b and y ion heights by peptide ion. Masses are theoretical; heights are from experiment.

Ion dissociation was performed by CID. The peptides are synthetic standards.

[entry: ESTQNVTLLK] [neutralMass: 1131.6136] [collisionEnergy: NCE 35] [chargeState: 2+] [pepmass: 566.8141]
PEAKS
(217.082 m/z, 19) (b2)
(260.197 m/z, 465) (y2)
(287.202 m/z, 9) (y5^2+)
(318.130 m/z, 17) (b3)
(344.224 m/z, 13) (y6^2+)
(373.281 m/z, 246) (y3)
(408.253 m/z, 60) (y7^2+)
(446.188 m/z, 44) (b4)
(458.777 m/z, 170) (y8^2+)
(474.329 m/z, 1000) (y4)
(502.293 m/z, 25) (y9^2+)
(560.231 m/z, 78) (b5)
(573.397 m/z, 167) (y5)
(659.299 m/z, 68) (b6)
(687.440 m/z, 336) (y6)
(760.347 m/z, 25) (b7)
(815.499 m/z, 64) (y7)
(873.431 m/z, 233) (b8)
(916.546 m/z, 86) (y8)
(986.515 m/z, 114) (b9)
(1003.578 m/z, 14) (y9)

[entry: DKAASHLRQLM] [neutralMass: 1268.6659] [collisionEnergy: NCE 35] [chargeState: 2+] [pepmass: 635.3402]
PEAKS
(237.121 m/z, 20) (b5^2+)
(244.129 m/z, 37) (b2)
(263.142 m/z, 26) (y2)
(315.166 m/z, 52) (b3)
(362.193 m/z, 11) (b7^2+)
(386.203 m/z, 44) (b4)
(391.201 m/z, 36) (y3)
(399.226 m/z, 33) (y6^2+)
(440.243 m/z, 30) (b8^2+)
(473.235 m/z, 58) (b5)
(478.261 m/z, 56) (y8^2+)
(504.273 m/z, 242) (b9^2+)
(513.779 m/z, 209) (y9^2+)
(547.302 m/z, 342) (y4)
(560.815 m/z, 1000) (b10^2+)
(577.827 m/z, 699) (y10^2+)
(610.294 m/z, 129) (b6)
(660.386 m/z, 169) (y5)
(723.378 m/z, 114) (b7)
(797.445 m/z, 208) (y6)
(879.480 m/z, 113) (b8)
(884.477 m/z, 233) (y7)
(955.514 m/z, 213) (y8)
(1007.538 m/z, 39) (b9)
(1026.551 m/z, 188) (y9)
(1120.622 m/z, 41) (b10)
(1154.646 m/z, 1) (y10)

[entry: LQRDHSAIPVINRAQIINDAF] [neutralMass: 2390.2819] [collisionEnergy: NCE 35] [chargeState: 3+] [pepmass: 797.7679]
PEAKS
(237.123 m/z, 6) (y2)
(242.150 m/z, 5) (b2)
(257.143 m/z, 1) (b4^2+)
(352.150 m/z, 12) (y3)
(369.188 m/z, 23) (b6^2+)
(398.251 m/z, 5) (b3)
(404.707 m/z, 65) (b7^2+)
(461.249 m/z, 264) (b8^2+)
(466.193 m/z, 37) (y4)
(509.775 m/z, 39) (b9^2+)
(513.278 m/z, 23) (b4)
(524.283 m/z, 2) (y9^2+)
(559.309 m/z, 73) (b10^2+)
(579.277 m/z, 72) (y5)
(581.304 m/z, 7) (y10^2+)
(615.851 m/z, 36) (b11^2+)
(650.337 m/z, 14) (b5)
(672.873 m/z, 27) (b12^2+)
(687.380 m/z, 11) (y12^2+)
(692.361 m/z, 59) (y6)
(735.907 m/z, 59) (y13^2+)
(737.369 m/z, 94) (b6)
(750.923 m/z, 111) (b13^2+)
(786.442 m/z, 90) (b14^2+)
(808.406 m/z, 20) (b7)
(820.420 m/z, 22) (y7)
(850.471 m/z, 504) (b15^2+)
(871.483 m/z, 8) (y16^2+)
(891.457 m/z, 21) (y8)
(907.013 m/z, 742) (b16^2+)
(921.490 m/z, 187) (b8)
(940.013 m/z, 8) (y17^2+)
(963.555 m/z, 1000) (b17^2+)
(997.526 m/z, 5) (y18^2+)
(1018.543 m/z, 3) (b9)
(1020.577 m/z, 200) (b18^2+)
(1047.558 m/z, 12) (y9)
(1075.577 m/z, 5) (y19^2+)
(1078.090 m/z, 218) (b19^2+)
(1113.609 m/z, 215) (b20^2+)
(1117.611 m/z, 7) (b10)
(1161.601 m/z, 25) (y10)
(1230.695 m/z, 3) (b11)
(1274.685 m/z, 14) (y11)
(1373.754 m/z, 5) (y12)
(1470.806 m/z, 40) (y13)
(1583.890 m/z, 1) (y14)

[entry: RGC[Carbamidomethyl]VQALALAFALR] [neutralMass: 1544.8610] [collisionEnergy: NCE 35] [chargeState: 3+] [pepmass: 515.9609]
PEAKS
(175.119 m/z, 76) (y1)
(180.124 m/z, 2) (y3^2+)
(187.584 m/z, 13) (b3^2+)
(214.130 m/z, 6) (b2)
(237.118 m/z, 16) (b4^2+)
(288.203 m/z, 271) (y2)
(289.176 m/z, 48) (y5^2+)
(301.147 m/z, 14) (b5^2+)
(336.666 m/z, 73) (b6^2+)
(345.719 m/z, 61) (y6^2+)
(359.240 m/z, 175) (y3)
(374.160 m/z, 25) (b3)
(381.237 m/z, 74) (y7^2+)
(393.208 m/z, 127) (b7^2+)
(428.727 m/z, 843) (b8^2+)
(473.229 m/z, 61) (b4)
(473.298 m/z, 61) (y9^2+)
(485.269 m/z, 892) (b9^2+)
(506.309 m/z, 1000) (y4)
(520.787 m/z, 69) (b10^2+)
(537.327 m/z, 9) (y10^2+)
(577.346 m/z, 405) (y5)
(586.861 m/z, 58) (y11^2+)
(594.321 m/z, 287) (b11^2+)
(601.287 m/z, 43) (b5)
(629.840 m/z, 489) (b12^2+)
(666.876 m/z, 30) (y12^2+)
(672.325 m/z, 149) (b6)
(686.382 m/z, 228) (b13^2+)
(690.430 m/z, 229) (y6)
(695.387 m/z, 20) (y13^2+)
(761.467 m/z, 131) (y7)
(785.409 m/z, 59) (b7)
(856.446 m/z, 193) (b8)
(874.551 m/z, 16) (y8)
(945.588 m/z, 11) (y9)
(969.530 m/z, 8) (b9)
(1040.567 m/z, 4) (b10)
(1258.672 m/z, 1) (b12)

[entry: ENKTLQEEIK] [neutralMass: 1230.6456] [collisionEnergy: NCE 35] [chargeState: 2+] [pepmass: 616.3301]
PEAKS
(244.093 m/z, 41) (b2)
(260.197 m/z, 354) (y2)
(357.693 m/z, 9) (b6^2+)
(372.188 m/z, 53) (b3)
(380.216 m/z, 2) (y6^2+)
(389.239 m/z, 115) (y3)
(473.235 m/z, 74) (b4)
(494.787 m/z, 650) (y8^2+)
(518.282 m/z, 240) (y4)
(543.277 m/z, 74) (b9^2+)
(551.809 m/z, 838) (y9^2+)
(586.320 m/z, 87) (b5)
(646.341 m/z, 247) (y5)
(714.378 m/z, 74) (b6)
(759.425 m/z, 416) (y6)
(843.421 m/z, 170) (b7)
(860.472 m/z, 1000) (y7)
(972.463 m/z, 293) (b8)
(988.567 m/z, 224) (y8)
(1085.547 m/z, 212) (b9)
(1102.610 m/z, 39) (y9)

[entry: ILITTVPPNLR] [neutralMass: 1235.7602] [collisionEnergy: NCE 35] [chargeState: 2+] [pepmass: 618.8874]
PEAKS
(175.119 m/z, 1) (y1)
(227.175 m/z, 34) (b2)
(288.203 m/z, 2) (y2)
(298.679 m/z, 4) (y5^2+)
(340.259 m/z, 30) (b3)
(348.214 m/z, 1) (y6^2+)
(398.737 m/z, 3) (y7^2+)
(402.246 m/z, 1) (y3)
(441.307 m/z, 34) (b4)
(449.261 m/z, 2) (y8^2+)
(499.299 m/z, 11) (y4)
(505.803 m/z, 60) (y9^2+)
(542.355 m/z, 54) (b5)
(562.345 m/z, 3) (y10^2+)
(596.352 m/z, 1000) (y5)
(641.423 m/z, 316) (b6)
(695.420 m/z, 147) (y6)
(738.476 m/z, 3) (b7)
(796.468 m/z, 76) (y7)
(897.515 m/z, 102) (y8)
(949.572 m/z, 2) (b9)
(1010.599 m/z, 42) (y9)
(1062.656 m/z, 6) (b10)
(1123.683 m/z, 1) (y10)

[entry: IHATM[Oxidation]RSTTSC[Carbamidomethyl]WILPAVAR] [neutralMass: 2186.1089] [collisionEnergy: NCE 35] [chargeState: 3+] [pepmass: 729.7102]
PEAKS
(208.634 m/z, 3) (y4^2+)
(212.121 m/z, 7) (b4^2+)
(246.156 m/z, 38) (y2)
(251.150 m/z, 104) (b2)
(257.161 m/z, 13) (y5^2+)
(285.639 m/z, 30) (b5^2+)
(313.703 m/z, 50) (y6^2+)
(322.187 m/z, 60) (b3)
(345.224 m/z, 26) (y3)
(370.245 m/z, 17) (y7^2+)
(407.205 m/z, 33) (b7^2+)
(416.262 m/z, 40) (y4)
(423.235 m/z, 63) (b4)
(463.285 m/z, 31) (y8^2+)
(508.253 m/z, 126) (b9^2+)
(513.314 m/z, 579) (y5)
(543.300 m/z, 62) (y9^2+)
(551.769 m/z, 48) (b10^2+)
(570.270 m/z, 37) (b5)
(626.398 m/z, 360) (y6)
(631.784 m/z, 261) (b11^2+)
(637.340 m/z, 104) (y11^2+)
(724.824 m/z, 7) (b12^2+)
(731.380 m/z, 7) (y13^2+)
(739.482 m/z, 244) (y7)
(781.366 m/z, 463) (b13^2+)
(809.430 m/z, 19) (y14^2+)
(813.404 m/z, 28) (b7)
(837.908 m/z, 392) (b14^2+)
(886.435 m/z, 32) (b15^2+)
(914.451 m/z, 46) (b8)
(925.562 m/z, 207) (y8)
(933.472 m/z, 232) (y16^2+)
(968.990 m/z, 1000) (y17^2+)
(971.487 m/z, 75) (b17^2+)
(1015.499 m/z, 52) (b9)
(1037.520 m/z, 31) (y18^2+)
(1085.592 m/z, 76) (y9)
(1102.531 m/z, 32) (b10)
(1172.625 m/z, 27) (y10)
(1262.562 m/z, 27) (b11)
(1273.672 m/z, 13) (y11)
(1461.752 m/z, 6) (y13)
(1674.809 m/z, 4) (b14)

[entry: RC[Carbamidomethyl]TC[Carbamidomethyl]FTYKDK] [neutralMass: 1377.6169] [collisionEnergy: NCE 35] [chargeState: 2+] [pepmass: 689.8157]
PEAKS
(262.140 m/z, 140) (y2)
(390.235 m/z, 30) (y3)
(418.187 m/z, 13) (b3)
(481.226 m/z, 5) (y7^2+)
(495.202 m/z, 24) (b7^2+)
(553.298 m/z, 35) (y4)
(578.217 m/z, 40) (b4)
(616.763 m/z, 1000) (b9^2+)
(654.346 m/z, 28) (y5)
(725.286 m/z, 116) (b5)
(801.414 m/z, 36) (y6)
(826.333 m/z, 162) (b6)
(961.445 m/z, 106) (y7)
(989.397 m/z, 378) (b7)
(1062.492 m/z, 19) (y8)
(1117.492 m/z, 354) (b8)
(1232.519 m/z, 72) (b9)

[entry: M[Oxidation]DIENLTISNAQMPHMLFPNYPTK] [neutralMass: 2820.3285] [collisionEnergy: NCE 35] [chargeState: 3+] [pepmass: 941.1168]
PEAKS
(263.070 m/z, 10) (b2)
(345.213 m/z, 26) (y3)
(360.190 m/z, 37) (y6^2+)
(376.154 m/z, 65) (b3)
(433.724 m/z, 25) (y7^2+)
(490.266 m/z, 11) (y8^2+)
(505.196 m/z, 49) (b4)
(508.277 m/z, 38) (y4)
(619.239 m/z, 67) (b5)
(622.320 m/z, 39) (y5)
(624.316 m/z, 95) (y10^2+)
(672.842 m/z, 157) (y11^2+)
(719.372 m/z, 169) (y6)
(732.323 m/z, 219) (b6)
(738.362 m/z, 170) (y12^2+)
(802.392 m/z, 98) (y13^2+)
(833.371 m/z, 145) (b7)
(837.910 m/z, 120) (y14^2+)
(856.393 m/z, 169) (b15^2+)
(866.441 m/z, 237) (y7)
(894.932 m/z, 234) (y15^2+)
(921.913 m/z, 31) (b16^2+)
(946.455 m/z, 34) (b8)
(978.455 m/z, 43) (b17^2+)
(979.525 m/z, 115) (y8)
(994.990 m/z, 218) (y17^2+)
(1033.487 m/z, 50) (b9)
(1045.514 m/z, 1000) (y18^2+)
(1051.989 m/z, 44) (b18^2+)
(1100.515 m/z, 68) (b19^2+)
(1102.056 m/z, 185) (y19^2+)
(1110.565 m/z, 90) (y9)
(1147.530 m/z, 46) (b10)
(1157.537 m/z, 100) (b20^2+)
(1159.077 m/z, 211) (y20^2+)
(1218.567 m/z, 35) (b11)
(1223.598 m/z, 450) (y21^2+)
(1247.624 m/z, 37) (y10)
(1280.140 m/z, 18) (y22^2+)
(1287.595 m/z, 29) (b22^2+)
(1337.654 m/z, 59) (y23^2+)
(1338.119 m/z, 59) (b23^2+)
(1344.677 m/z, 159) (y11)
(1346.626 m/z, 90) (b12)
(1475.717 m/z, 45) (y12)
(1477.666 m/z, 34) (b13)
(1603.776 m/z, 10) (y13)
(1674.813 m/z, 10) (y14)
(1875.888 m/z, 14) (y16)
(1955.902 m/z, 7) (b17)
(1988.972 m/z, 7) (y17)

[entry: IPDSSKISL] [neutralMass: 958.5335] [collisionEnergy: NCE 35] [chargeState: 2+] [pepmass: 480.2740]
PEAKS
(211.144 m/z, 26) (b2)
(219.134 m/z, 28) (y2)
(274.176 m/z, 1) (y5^2+)
(314.669 m/z, 3) (b6^2+)
(317.692 m/z, 1) (y6^2+)
(326.171 m/z, 11) (b3)
(332.218 m/z, 5) (y3)
(371.211 m/z, 2) (b7^2+)
(375.206 m/z, 1) (y7^2+)
(413.203 m/z, 7) (b4)
(414.727 m/z, 103) (b8^2+)
(423.732 m/z, 1000) (y8^2+)
(460.313 m/z, 5) (y4)
(500.235 m/z, 2) (b5)
(547.345 m/z, 15) (y5)
(628.330 m/z, 17) (b6)
(634.377 m/z, 33) (y6)
(741.414 m/z, 26) (b7)
(749.404 m/z, 110) (y7)
(828.446 m/z, 14) (b8)
(846.457 m/z, 89) (y8)

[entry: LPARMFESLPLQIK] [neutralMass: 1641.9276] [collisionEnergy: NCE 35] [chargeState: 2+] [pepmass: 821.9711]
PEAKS
(260.197 m/z, 34) (y2)
(282.181 m/z, 5) (b3)
(388.255 m/z, 35) (y3)
(423.221 m/z, 6) (b7^2+)
(438.282 m/z, 27) (b4)
(464.279 m/z, 3) (y8^2+)
(466.737 m/z, 17) (b8^2+)
(501.340 m/z, 31) (y4)
(523.279 m/z, 19) (b9^2+)
(537.813 m/z, 3) (y9^2+)
(569.323 m/z, 14) (b5)
(571.805 m/z, 67) (b10^2+)
(598.392 m/z, 441) (y5)
(603.334 m/z, 15) (y10^2+)
(628.347 m/z, 37) (b11^2+)
(681.384 m/z, 26) (y11^2+)
(692.376 m/z, 147) (b12^2+)
(711.476 m/z, 39) (y6)
(716.391 m/z, 69) (b6)
(748.918 m/z, 71) (b13^2+)
(765.429 m/z, 75) (y13^2+)
(798.508 m/z, 150) (y7)
(845.434 m/z, 226) (b7)
(927.551 m/z, 27) (y8)
(932.466 m/z, 138) (b8)
(1045.550 m/z, 1000) (b9)
(1074.619 m/z, 29) (y9)
(1142.603 m/z, 24) (b10)
(1205.660 m/z, 46) (y10)
(1255.687 m/z, 198) (b11)
(1361.761 m/z, 3) (y11)
(1383.745 m/z, 277) (b12)
(1432.798 m/z, 8) (y12)
(1496.829 m/z, 119) (b13)
(1529.851 m/z, 2) (y13)

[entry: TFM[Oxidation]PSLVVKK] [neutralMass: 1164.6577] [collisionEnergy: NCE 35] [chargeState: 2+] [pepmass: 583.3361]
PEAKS
(249.123 m/z, 71) (b2)
(275.208 m/z, 33) (y2)
(337.234 m/z, 4) (y6^2+)
(374.276 m/z, 29) (y3)
(385.760 m/z, 6) (y7^2+)
(396.159 m/z, 71) (b3)
(459.278 m/z, 720) (y8^2+)
(473.345 m/z, 33) (y4)
(493.212 m/z, 2) (b4)
(510.283 m/z, 2) (b9^2+)
(532.812 m/z, 79) (y9^2+)
(586.429 m/z, 2) (y5)
(673.461 m/z, 27) (y6)
(693.328 m/z, 10) (b6)
(770.513 m/z, 1000) (y7)
(792.396 m/z, 35) (b7)
(891.464 m/z, 40) (b8)
(917.549 m/z, 335) (y8)
(1019.559 m/z, 21) (b9)
(1064.617 m/z, 1) (y9)